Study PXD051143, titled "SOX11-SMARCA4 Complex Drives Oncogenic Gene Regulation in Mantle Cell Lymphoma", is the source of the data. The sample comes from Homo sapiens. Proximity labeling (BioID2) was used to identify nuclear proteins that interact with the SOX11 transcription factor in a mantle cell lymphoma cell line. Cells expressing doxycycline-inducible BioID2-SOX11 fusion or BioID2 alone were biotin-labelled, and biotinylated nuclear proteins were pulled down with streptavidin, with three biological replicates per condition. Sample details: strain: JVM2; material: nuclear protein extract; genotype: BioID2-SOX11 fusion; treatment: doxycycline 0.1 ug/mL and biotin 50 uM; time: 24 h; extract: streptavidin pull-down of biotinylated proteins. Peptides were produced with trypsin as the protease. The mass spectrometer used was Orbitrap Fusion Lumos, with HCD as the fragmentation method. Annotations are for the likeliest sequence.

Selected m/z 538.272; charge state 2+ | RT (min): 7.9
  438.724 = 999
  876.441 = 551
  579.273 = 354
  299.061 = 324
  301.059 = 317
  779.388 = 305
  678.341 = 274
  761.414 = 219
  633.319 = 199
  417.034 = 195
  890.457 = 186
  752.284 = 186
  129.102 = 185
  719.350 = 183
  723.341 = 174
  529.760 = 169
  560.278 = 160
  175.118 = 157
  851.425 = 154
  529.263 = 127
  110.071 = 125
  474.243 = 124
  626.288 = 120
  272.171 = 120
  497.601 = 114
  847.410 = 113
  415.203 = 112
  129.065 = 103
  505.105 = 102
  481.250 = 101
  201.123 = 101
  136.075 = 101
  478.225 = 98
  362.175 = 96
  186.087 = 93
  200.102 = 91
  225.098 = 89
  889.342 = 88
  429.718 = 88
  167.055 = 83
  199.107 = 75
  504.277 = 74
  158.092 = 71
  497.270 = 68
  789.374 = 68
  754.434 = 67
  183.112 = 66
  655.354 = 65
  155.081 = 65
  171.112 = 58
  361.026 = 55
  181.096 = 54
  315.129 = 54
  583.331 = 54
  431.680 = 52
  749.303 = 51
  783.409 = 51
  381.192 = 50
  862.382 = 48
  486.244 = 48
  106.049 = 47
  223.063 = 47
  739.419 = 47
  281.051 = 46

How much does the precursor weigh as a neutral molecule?
Taking the proton mass 1.00728 off the m/z and then multiplying by 2 gives 1074.529 Da.

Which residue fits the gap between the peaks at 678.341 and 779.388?
The interval measures 101.047 and matches threonine (T), residue mass 101.048.

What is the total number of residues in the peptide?
The peptide has 11 residues.

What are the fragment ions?
y8(2+) 438.724, y8 876.441, y5 579.273, y7 779.388, y6 678.341, precursor-NH3(2+) 529.760, y1 175.118, precursor-H2O(2+) 529.263, y9(2+) 474.243, b2 129.065, int. TV 201.123, y4 478.225, b3 200.102, y8-H2O(2+) 429.718, int. PT 199.107, y1-NH3 158.092, b6 497.270, int. TV-H2O 183.112, int. PT-CO 171.112, int. PT-H2O 181.096, y7-H2O(2+) 381.192

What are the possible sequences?
GAAPTVTSSER
Assignment confidence: confident, 99%
Also possible: n/a
Likely also present: DRDYSDHPSGGSYR [z=3] - y6 626.288, y7 723.341, b6 752.284, b7 889.342